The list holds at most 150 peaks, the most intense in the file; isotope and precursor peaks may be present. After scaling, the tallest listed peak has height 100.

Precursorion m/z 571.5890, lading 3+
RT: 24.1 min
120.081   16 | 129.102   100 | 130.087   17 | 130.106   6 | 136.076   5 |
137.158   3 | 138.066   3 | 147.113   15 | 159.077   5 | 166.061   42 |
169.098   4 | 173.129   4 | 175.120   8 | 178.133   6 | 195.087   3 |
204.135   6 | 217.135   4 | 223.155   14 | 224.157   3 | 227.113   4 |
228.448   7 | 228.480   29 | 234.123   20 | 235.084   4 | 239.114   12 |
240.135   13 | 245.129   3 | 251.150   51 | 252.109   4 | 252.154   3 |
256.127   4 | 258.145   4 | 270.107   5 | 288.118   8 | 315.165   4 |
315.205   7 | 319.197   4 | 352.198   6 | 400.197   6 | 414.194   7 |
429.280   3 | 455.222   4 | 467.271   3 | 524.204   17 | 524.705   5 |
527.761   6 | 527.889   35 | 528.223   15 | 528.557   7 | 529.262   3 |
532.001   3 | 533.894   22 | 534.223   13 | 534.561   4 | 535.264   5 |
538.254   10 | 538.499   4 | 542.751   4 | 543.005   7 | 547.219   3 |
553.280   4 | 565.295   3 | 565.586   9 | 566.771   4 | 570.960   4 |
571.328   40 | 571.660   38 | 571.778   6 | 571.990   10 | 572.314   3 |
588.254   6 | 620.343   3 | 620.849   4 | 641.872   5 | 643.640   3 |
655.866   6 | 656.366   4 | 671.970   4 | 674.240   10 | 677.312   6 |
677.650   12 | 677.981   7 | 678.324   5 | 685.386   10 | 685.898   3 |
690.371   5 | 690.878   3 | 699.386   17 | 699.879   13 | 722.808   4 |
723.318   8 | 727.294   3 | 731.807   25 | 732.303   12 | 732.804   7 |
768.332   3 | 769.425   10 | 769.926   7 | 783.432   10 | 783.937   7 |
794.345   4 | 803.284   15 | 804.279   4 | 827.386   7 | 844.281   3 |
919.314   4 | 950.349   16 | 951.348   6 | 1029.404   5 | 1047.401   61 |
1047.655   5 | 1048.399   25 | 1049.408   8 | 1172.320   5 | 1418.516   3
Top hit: LHTGEKPYM[+15.9949]CTECGK
Confidence in the match: 99%
Calculated monoisotopic mass: 1711.7368 Da
Precursor mass error: +4.9 ppm
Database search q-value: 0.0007
From protein: Zinc finger protein 630 (ZNF630, Q2M218)
Organism: Homo sapiens
Measured neutral mass: 1711.745 Da
Stretches of unproven order: G4-E5, Y8-C13
Annotation: 129.10 y1-H2O; 130.09 y1-NH3; 130.11 y1-H2O iso1; 136.08 Imm-Y; 147.11 y1; 204.14 y2; 223.16 a2; 224.16 a2 iso1; 251.15 b2; 252.15 b2 iso1; 270.11 TGE-H2O internal; 288.12 TGE internal; 315.17 GEK internal; 352.20 b3; 455.22 b8-NH3(2+); 524.20 y9(2+); 524.71 y9(2+) iso1; 533.89 y14(3+); 534.22 y14(3+) iso1; 534.56 y14(3+) iso2; 565.59 parent-H2O(3+); 588.25 y10(2+); 722.81 y13-H2O(2+); 731.81 y13(2+); 732.30 y13(2+) iso1; 732.80 y13(2+) iso2; 950.35 y8; 951.35 y8 iso1; 1047.40 y9; 1048.40 y9 iso1; 1049.41 y9 iso2

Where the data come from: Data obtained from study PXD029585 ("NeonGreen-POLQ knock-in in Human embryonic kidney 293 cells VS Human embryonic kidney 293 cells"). Origin (species): Homo sapiens. Experimental condition: strain: HEK-293T; material: nuclear extract; extract: mNeonGreen-Trap immunoprecipitation. The proteins were cleaved with trypsin. Instrument = Orbitrap Exploris 480; fragmentation = HCD.